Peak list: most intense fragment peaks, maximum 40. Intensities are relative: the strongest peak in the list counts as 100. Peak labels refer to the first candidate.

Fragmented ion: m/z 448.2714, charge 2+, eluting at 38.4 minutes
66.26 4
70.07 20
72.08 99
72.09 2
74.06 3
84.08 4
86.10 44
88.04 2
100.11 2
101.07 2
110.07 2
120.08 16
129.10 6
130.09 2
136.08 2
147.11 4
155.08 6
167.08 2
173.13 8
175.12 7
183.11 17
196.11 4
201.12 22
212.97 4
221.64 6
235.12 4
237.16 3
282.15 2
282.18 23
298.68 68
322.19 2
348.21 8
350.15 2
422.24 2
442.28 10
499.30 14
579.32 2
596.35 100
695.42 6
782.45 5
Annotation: y1 +R at 175.12, y4 +PAV at 442.28, y4++ at 221.64, y5 +G at 499.30, y6 +P at 596.35, y6++ at 298.68, y7 +V at 695.42, y7++ at 348.21, y8 +S at 782.45, b2 +IS at 201.12, y6-NH3 at 579.32, b2-H2O at 183.11, b3-H2O at 282.18, a2 at 173.13, internal PG at 155.08, internal PGPAV at 422.24, immonium P at 70.07, immonium V at 72.08, immonium L/I at 86.10
Sequence: ISVPGPAVR (prob. 99%)
Molecular formula: C40H70N12O11; Theoretical neutral mass: 894.5287 Da; Precursor mass error: -0.5 ppm; Intensity explained: 86%; Bonds covered: 6 of 8; From protein: Succinyl-CoA:glutarate CoA-transferase (SUGCT, A0AAF6DME1); Species: Bos taurus; Observed mass: 894.528 Da; Residues whose order the peaks leave open: P6-V8

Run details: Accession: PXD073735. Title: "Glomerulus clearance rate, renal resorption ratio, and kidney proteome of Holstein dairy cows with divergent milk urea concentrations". The sample material stems from Bos taurus. Recorded for this sample: strain: German Holstein; material: kidney cortex and medulla; medium: total mixed ration, 15% crude protein. Digestion was done with trypsin. What were the spectra measured on? Q Exactive HF.